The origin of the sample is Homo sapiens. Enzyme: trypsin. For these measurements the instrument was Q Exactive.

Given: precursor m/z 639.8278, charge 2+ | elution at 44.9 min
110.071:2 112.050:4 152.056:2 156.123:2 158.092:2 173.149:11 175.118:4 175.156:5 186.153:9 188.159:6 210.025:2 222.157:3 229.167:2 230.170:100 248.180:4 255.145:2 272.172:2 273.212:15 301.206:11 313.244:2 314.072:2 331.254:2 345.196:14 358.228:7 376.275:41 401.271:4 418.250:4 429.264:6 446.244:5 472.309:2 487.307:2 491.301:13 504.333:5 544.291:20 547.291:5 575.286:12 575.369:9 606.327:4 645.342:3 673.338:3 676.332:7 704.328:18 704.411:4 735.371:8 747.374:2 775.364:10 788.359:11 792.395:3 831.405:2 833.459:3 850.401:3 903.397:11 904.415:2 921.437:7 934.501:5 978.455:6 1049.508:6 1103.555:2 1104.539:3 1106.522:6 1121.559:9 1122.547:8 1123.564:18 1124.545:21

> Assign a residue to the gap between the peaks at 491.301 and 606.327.
The two peaks differ by 115.026; this matches aspartate (D), residue mass 115.027.

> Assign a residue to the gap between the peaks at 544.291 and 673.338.
Peak-to-peak difference 129.047; matches glutamate (E), residue mass 129.043.

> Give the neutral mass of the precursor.
1277.641 Da, from (m/z − 1.00728) × 2.

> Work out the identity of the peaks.
230.170: whole tag | 273.212: a1 | 301.206: b1 | 358.228: b2 | 376.275: y1 | 401.271: a3 | 429.264: b3 | 491.301: y2 | 544.291: b4 | 606.327: y3 | 645.342: a5 | 673.338: b5 | 735.371: y4 | 788.359: b6 | 850.401: y5 | 904.415: y6-NH3 | 921.437: y6 | 978.455: y7

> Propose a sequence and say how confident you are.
{"(+229.16)-AGADEDDK(+229.16)": "90%"}

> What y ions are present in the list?
y1, y2, y3, y4, y5, y6 and y7.

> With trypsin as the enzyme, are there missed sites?
No missed sites.

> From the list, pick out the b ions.
b1, b2, b3, b4, b5 and b6.

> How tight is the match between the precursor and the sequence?
The calculated value is m/z 639.8325, and the resulting error is -7.4 ppm.